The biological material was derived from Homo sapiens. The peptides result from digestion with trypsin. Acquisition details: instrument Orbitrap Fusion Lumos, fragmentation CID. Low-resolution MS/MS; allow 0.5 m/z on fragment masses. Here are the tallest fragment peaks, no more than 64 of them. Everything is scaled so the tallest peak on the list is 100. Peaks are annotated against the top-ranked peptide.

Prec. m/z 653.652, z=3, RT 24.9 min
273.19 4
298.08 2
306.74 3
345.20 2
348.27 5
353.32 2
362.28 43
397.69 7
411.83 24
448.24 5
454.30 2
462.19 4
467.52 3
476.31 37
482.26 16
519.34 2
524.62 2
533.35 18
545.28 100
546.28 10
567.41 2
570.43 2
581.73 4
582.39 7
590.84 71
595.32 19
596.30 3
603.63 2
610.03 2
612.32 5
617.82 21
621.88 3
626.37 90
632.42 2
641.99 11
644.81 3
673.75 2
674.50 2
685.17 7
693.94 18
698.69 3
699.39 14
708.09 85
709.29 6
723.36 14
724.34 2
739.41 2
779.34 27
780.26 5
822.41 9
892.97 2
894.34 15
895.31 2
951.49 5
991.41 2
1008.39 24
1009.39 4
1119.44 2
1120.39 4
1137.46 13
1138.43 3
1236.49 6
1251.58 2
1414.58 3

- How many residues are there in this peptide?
  The peptide is 15 residues long.

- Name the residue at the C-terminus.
  The residue is arginine (R).

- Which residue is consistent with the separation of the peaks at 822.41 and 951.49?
  They sit 129.08 apart, and that matches glutamate (E) (residue mass 129.04).

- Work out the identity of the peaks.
  448.24 y4 | 545.28 y5 | 779.34 y7 | 894.34 y8 | 1008.39 y9 | 1137.46 y10 | 1236.49 y11 | 345.20 b1 | 482.26 b2 | 595.32 b3 | 723.36 b4 | 362.28 b4^2+ | 822.41 b5 | 411.83 b5^2+ | 951.49 b6 | 476.31 b6^2+ | 533.35 b7^2+ | 590.84 b8^2+ | 1251.58 b9 | 626.37 b9^2+ | 1414.58 b10 | 708.09 b10^2+ | 892.97 b14^2+ | 991.41 y9-17 | 1120.39 y10-17 | 673.75 y12-18^2+ | 581.73 b8-18^2+ | 546.28 y5 M+1 | 596.30 b3 M+1 | 724.34 b4 M+1 | 780.26 y7 M+1 | 895.31 y8 M+1 | 1009.39 y9 M+1 | 1138.43 y10 M+1

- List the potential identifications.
  * [TMT6plex]-DHLQVENDAYPGTDR: 0.99